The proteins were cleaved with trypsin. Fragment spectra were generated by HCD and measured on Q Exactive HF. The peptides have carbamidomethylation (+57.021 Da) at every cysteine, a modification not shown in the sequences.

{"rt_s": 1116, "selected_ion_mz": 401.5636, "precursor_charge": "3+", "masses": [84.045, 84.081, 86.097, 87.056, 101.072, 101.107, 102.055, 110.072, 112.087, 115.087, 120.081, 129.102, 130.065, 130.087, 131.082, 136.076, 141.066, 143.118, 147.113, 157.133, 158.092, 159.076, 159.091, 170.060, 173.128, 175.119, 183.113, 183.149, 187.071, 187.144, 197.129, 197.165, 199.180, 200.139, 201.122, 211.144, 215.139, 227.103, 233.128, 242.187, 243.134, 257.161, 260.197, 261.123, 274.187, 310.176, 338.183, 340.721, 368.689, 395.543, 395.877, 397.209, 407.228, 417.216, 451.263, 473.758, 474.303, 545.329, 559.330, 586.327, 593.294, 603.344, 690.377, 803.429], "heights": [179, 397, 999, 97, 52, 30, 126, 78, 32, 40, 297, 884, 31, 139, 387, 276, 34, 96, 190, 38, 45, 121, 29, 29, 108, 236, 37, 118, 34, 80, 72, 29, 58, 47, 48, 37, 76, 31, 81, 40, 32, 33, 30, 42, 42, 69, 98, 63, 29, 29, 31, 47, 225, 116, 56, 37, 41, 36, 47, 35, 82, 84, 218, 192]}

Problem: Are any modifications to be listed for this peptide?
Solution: No modification to report.

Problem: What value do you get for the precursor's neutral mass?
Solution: Using (m/z − 1.00728) × 3, the mass is 1201.669 Da.

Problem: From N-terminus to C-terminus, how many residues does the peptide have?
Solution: 11 residues.

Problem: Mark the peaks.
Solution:
mz,ion
86.10,imm(L/I)
129.10,y1-H2O
84.08,imm(K-NH3)
131.08,a2
136.08,imm(Y)
407.23,y3
803.43,y7
147.11,y1
84.05,imm(E-H2O)
130.09,y1-NH3
102.06,imm(E)
159.08,b2
593.29,y5
310.18,y2
397.21,PIGE internal
141.07,b2-H2O
101.11,imm(K)

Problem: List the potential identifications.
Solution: SALKPIGEPYK (very high, 99%)

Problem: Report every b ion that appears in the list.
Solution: b2.

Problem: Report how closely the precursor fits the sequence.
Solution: The error is -1.4 ppm, given a calculated m/z of 401.5642.

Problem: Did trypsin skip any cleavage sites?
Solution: No missed cleavages.